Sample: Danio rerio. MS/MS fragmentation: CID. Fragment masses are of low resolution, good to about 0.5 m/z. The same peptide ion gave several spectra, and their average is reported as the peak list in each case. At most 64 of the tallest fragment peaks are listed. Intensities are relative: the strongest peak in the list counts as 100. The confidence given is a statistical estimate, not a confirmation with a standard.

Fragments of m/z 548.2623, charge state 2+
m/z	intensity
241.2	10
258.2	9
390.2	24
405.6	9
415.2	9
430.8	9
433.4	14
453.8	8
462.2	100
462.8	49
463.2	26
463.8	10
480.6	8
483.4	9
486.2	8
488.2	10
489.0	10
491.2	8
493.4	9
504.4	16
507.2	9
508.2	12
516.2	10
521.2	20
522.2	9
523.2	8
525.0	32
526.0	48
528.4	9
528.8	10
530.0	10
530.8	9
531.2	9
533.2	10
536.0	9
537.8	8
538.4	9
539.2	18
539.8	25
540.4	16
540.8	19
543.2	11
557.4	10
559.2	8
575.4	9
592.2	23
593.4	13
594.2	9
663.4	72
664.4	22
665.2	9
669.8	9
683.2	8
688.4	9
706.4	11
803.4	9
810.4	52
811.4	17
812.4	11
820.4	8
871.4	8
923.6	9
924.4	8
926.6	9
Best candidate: TAIM(+15.99)AAMNEK [99%]
Mods: oxidation on M4 | Theoretical neutral mass: 1094.5100 Da | Share of listed intensity explained: 46% | Bonds covered: 7 of 9
What each peak is: 390.2 y3, 521.2 y4, 592.2 y5, 663.4 y6, 810.4 y7, 923.6 y8, 462.2 y8²⁺, 433.4 b4, 504.4 b5, 575.4 b6, 706.4 b7, 820.4 b8, 415.2 b4-H2O, 486.2 b5-H2O, 557.4 b6-H2O, 688.4 b7-H2O, 803.4 b8-NH3, 258.2 a3 or y2-H2O, 539.2 parent-H2O²⁺, 664.4 y6 M+1, 811.4 y7 M+1